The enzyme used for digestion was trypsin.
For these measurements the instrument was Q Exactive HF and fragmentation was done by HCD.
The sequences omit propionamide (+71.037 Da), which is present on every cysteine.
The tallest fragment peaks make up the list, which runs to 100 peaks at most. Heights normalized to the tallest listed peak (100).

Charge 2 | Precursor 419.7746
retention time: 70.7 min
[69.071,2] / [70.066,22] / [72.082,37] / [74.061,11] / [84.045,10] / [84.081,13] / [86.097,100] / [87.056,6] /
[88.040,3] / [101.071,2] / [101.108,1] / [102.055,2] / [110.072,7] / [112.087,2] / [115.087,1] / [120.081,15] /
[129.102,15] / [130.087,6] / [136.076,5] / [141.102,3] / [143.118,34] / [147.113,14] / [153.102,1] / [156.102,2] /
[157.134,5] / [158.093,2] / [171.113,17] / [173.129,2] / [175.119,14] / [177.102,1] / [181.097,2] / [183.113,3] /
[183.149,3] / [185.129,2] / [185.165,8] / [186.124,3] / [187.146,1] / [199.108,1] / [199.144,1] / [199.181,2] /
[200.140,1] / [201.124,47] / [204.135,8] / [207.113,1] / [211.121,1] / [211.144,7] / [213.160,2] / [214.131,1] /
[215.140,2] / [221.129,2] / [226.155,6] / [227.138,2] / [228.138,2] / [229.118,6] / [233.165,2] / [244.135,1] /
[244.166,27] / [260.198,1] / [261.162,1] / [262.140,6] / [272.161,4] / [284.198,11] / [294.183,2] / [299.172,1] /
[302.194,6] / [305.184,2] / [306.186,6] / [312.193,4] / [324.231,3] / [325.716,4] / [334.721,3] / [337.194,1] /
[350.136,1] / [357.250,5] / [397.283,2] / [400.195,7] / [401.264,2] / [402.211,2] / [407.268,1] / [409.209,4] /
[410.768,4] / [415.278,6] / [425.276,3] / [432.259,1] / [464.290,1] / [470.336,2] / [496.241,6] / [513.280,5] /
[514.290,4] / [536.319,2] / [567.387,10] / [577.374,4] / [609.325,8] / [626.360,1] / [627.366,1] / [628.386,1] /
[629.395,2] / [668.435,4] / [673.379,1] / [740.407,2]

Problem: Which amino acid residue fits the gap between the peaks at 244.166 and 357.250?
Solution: Gap of 113.084 observed, consistent with residue mass 113.084 for leucine or isoleucine (L/I).

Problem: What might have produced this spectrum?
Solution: GLTPLLPK, probability 0.99

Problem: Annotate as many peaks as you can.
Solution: {"70.066": "immonium P", "74.061": "immonium T", "84.081": "immonium K-NH3", "86.097": "immonium L/I", "101.108": "immonium K", "129.102": "y1-H2O", "130.087": "y1-NH3", "143.118": "a2", "147.113": "y1", "153.102": "b2-H2O", "171.113": "b2", "181.097": "internal-TP-H2O", "183.149": "internal-PL-CO", "187.146": "internal-LT-CO", "199.108": "internal-TP", "211.144": "internal-PL", "215.140": "internal-LT", "226.155": "y2-H2O", "227.138": "y2-NH3", "244.166": "y2", "272.161": "b3", "284.198": "y5++", "294.183": "internal-LTP-H2O", "312.193": "internal-LTP", "324.231": "internal-PLL", "325.716": "y6-H2O++", "334.721": "y6++", "357.250": "y3", "410.768": "parent-H2O++", "425.276": "internal-LTPL", "464.290": "b5-H2O", "470.336": "y4", "567.387": "y5", "577.374": "b6-H2O", "668.435": "y6"}

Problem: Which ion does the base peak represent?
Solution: The identity of the m/z 86.097 peak is immonium L/I: the immonium ion of leucine or isoleucine.